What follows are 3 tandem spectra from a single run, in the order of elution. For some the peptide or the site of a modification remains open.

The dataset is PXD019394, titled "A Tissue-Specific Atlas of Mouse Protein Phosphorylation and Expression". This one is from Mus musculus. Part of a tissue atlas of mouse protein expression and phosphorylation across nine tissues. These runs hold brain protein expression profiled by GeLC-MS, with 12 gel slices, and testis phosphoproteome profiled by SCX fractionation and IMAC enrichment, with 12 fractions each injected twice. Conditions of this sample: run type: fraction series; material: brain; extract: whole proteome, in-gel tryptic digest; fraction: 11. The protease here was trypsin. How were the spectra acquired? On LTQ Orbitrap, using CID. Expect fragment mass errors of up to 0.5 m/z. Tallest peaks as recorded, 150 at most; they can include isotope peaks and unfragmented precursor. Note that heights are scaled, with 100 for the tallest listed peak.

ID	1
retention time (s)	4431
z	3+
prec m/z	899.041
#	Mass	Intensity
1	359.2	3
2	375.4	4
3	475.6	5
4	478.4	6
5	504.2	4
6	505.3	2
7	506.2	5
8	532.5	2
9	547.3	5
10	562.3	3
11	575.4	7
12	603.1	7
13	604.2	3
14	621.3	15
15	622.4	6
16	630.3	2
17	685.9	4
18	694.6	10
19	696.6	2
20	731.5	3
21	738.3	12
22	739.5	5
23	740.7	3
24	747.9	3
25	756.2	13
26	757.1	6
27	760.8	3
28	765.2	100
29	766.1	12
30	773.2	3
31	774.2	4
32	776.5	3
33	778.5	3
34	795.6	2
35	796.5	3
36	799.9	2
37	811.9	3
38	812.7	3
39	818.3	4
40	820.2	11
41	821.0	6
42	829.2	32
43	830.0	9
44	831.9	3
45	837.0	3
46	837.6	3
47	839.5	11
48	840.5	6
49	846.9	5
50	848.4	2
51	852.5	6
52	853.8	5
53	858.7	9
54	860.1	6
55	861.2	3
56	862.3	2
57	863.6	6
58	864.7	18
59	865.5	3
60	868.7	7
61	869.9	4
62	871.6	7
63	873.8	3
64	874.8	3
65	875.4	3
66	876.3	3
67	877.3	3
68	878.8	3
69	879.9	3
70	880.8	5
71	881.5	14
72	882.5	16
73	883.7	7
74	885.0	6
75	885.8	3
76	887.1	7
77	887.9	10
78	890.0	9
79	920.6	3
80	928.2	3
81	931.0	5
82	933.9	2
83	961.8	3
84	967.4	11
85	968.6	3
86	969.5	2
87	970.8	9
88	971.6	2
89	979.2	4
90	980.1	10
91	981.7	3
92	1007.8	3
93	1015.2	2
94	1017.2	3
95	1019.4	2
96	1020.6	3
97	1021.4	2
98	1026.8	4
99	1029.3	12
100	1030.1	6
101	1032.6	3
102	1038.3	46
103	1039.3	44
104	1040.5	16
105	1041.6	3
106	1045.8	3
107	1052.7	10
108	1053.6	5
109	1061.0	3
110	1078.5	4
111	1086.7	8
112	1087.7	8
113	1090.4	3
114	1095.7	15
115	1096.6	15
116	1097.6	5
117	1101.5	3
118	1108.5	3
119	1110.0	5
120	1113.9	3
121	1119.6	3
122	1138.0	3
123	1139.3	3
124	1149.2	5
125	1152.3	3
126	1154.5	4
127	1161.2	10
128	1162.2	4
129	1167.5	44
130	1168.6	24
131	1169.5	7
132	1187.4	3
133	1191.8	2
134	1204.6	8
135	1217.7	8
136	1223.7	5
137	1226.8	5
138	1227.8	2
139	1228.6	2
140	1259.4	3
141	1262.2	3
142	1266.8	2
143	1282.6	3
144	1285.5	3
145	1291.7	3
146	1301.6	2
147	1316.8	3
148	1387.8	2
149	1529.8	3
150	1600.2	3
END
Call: DFGWDPC[Propionamide]FQPDGYEQTYAEMPK 70%; else something unlisted 30%
Assignments: [(765.2, "y_13^2+"), (1038.3, "y_17^2+"), (1167.5, "b_9"), (829.2, "y_14^2+"), (1168.6, "b_9 M+1"), (864.7, "b_14^2+"), (621.3, "b_5"), (1095.7, "y_18^2+"), (738.3, "y_6"), (839.5, "y_7"), (967.4, "y_8"), (1161.2, "b_19^2+"), (1087.7, "b_18-H2O^2+"), (575.4, "y_5"), (622.4, "b_5 M+1"), (840.5, "y_7 M+1"), (506.2, "b_4"), (739.5, "y_6 M+1"), (1078.5, "y_9-H2O"), (504.2, "y_4"), (968.6, "y_8 M+1")]

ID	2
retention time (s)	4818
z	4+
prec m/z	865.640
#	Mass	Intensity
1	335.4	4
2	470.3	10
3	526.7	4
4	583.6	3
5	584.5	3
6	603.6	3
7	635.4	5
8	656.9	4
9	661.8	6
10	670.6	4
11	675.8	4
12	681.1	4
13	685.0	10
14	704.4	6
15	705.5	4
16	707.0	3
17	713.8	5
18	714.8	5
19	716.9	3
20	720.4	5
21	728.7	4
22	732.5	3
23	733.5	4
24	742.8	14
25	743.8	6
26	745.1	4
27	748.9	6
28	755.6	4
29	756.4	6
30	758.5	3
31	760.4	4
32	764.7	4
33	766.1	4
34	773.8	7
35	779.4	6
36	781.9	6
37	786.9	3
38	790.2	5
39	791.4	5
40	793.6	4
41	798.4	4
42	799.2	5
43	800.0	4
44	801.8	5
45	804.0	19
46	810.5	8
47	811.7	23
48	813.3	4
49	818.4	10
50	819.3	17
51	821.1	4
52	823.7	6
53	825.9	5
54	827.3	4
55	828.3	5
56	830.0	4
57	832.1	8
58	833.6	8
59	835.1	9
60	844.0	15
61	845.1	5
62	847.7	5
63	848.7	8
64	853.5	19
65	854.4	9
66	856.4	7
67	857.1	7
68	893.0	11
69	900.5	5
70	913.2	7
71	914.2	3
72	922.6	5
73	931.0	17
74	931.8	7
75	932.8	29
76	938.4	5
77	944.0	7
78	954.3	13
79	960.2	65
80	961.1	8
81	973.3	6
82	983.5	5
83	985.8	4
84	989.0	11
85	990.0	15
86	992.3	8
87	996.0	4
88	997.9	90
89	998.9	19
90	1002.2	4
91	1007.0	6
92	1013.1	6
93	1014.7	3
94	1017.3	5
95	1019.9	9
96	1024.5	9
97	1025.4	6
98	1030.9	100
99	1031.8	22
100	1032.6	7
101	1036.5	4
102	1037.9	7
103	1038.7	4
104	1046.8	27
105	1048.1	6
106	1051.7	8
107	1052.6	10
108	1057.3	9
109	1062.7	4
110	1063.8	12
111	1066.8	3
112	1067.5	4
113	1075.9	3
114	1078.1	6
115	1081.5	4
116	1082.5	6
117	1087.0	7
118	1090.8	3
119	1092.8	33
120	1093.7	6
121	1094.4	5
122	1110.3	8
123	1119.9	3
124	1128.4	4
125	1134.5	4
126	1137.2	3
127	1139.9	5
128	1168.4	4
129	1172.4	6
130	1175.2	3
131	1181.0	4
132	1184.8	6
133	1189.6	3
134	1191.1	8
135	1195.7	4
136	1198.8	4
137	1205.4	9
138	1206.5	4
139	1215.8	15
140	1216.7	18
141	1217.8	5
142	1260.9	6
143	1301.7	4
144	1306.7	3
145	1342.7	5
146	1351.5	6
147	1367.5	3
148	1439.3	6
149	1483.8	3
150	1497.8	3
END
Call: SPSVVISDDEPGYDLDLFC[Carbamidomethyl]IPNHYAEDLEK with a sodium ion in place of a proton (+21.982 Da); the site is not settled 90%
Species: Mus musculus
Assignments: [(1030.9, "y_26^3+"), (997.9, "y_25^3+"), (960.2, "y_24^3+"), (1092.8, "y_28^3+"), (932.8, "y_15^2+"), (1046.8, "y_17^2+"), (804.0, "y_20^3+"), (931.0, "y_23^3+"), (1215.8, "y_10"), (1063.8, "y_27^3+"), (989.0, "y_16^2+"), (818.4, "y_13^2+"), (685.0, "b_13^2+"), (470.3, "b_5"), (1205.4, "b_12 or y_20^2+"), (1051.7, "b_10"), (704.4, "y_6"), (1483.8, "b_14")]

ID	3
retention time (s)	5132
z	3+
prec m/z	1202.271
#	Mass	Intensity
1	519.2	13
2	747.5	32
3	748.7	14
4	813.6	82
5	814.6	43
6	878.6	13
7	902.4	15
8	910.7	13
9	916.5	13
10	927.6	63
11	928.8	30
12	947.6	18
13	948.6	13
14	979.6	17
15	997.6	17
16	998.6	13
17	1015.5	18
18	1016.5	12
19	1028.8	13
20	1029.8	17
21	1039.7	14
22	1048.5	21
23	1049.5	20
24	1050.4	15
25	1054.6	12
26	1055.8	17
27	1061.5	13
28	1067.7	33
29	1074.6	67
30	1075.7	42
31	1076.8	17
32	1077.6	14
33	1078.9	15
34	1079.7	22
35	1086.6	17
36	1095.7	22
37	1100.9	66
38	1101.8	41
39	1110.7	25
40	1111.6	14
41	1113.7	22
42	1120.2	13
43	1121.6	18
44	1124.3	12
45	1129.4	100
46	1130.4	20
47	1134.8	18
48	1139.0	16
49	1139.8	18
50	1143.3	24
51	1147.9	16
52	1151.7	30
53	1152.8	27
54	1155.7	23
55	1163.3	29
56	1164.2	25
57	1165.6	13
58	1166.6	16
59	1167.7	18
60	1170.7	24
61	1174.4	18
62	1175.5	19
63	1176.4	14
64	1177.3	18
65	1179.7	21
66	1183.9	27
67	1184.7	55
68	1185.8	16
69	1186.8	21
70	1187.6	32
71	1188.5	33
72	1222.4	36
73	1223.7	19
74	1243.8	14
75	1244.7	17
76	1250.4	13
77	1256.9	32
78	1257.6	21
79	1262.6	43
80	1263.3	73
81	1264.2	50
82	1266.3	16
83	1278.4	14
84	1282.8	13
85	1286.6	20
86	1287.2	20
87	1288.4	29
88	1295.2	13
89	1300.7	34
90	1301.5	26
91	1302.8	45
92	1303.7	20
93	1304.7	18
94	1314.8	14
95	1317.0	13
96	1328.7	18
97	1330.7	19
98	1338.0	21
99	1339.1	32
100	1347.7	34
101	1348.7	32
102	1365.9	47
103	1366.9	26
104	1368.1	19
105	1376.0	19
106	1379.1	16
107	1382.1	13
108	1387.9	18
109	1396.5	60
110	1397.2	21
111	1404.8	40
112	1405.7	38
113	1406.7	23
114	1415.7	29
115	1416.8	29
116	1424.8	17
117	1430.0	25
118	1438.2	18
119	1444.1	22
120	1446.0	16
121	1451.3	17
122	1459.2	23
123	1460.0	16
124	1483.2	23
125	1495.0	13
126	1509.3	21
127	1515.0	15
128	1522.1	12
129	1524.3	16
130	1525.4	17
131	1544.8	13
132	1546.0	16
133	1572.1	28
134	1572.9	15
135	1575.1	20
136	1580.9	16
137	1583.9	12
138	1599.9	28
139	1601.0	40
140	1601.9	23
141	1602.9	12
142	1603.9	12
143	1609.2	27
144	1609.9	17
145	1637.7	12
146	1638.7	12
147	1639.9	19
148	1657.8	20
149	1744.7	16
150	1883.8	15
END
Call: LN[Deamidated]SKPQDLTDAYGPPSNFLEIDIFNPQTVGVGR via the M+1 peak 75%; else LN[Deamidated]SKPQDLTDAYGPPSN[Deamidated]FLEIDIFNPQTVGVGR 10%; else something unlisted 15%
Species: Mus musculus
Assignments (first sequence): [(1129.4, "y_21^2+"), (813.6, "y_8"), (1074.6, "y_10"), (1100.9, "y_20^2+"), (927.6, "y_9"), (1396.5, "b_25^2+"), (1184.7, "b_11"), (1302.8, "y_12"), (814.6, "y_8 M+1"), (1075.7, "y_10 M+1"), (1404.8, "b_13"), (1405.7, "b_13 M+1"), (1347.7, "b_12"), (1339.1, "b_24^2+"), (1256.9, "b_23-H2O^2+"), (1187.6, "y_11"), (1348.7, "b_12 M+1"), (1151.7, "b_21^2+"), (928.8, "y_9 M+1"), (1609.2, "b_29^2+"), (1170.7, "y_11-NH3"), (1113.7, "b_10"), (1167.7, "b_11-NH3"), (1580.9, "y_29^2+ or b_15-H2O"), (1185.8, "b_11 M+1"), (1166.6, "b_11-H2O"), (1637.7, "b_30^2+")]